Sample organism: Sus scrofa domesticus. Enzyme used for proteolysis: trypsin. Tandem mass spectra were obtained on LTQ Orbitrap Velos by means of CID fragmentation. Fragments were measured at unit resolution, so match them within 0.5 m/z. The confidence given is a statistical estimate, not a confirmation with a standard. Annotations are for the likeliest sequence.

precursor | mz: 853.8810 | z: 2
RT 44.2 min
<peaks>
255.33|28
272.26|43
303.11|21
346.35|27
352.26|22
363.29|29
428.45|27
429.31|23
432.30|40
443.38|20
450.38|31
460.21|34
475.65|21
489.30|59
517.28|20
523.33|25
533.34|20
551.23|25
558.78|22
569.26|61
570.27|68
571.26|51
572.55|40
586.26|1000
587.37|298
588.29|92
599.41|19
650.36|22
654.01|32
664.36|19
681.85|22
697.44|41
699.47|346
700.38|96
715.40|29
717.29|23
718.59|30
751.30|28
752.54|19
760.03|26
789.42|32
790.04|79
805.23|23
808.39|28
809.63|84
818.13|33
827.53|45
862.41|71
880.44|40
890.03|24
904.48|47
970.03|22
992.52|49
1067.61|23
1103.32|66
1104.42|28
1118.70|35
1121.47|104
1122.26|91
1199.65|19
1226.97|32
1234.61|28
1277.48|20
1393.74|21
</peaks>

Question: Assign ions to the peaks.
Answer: y2 (272.26), y3 (432.30), y4 (489.30), y5 (586.26), y6 (699.47), y7 (827.53), y9 (1118.70), y11 (1393.74), y11++ (697.44), y13++ (789.42), b6 (717.29), b7 (880.44), b9 (1121.47), y5-NH3 (569.26), b7-H2O (862.41), y5 13C (587.37)

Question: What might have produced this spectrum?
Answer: [Formyl]-TPSC[Carbamidomethyl]DQYKLPGC[Carbamidomethyl]PR (good)

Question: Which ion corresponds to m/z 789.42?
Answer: The peak at m/z 789.42 is y13++: the last 13 residues (PSCDQYKLPGCPR), charge 2+.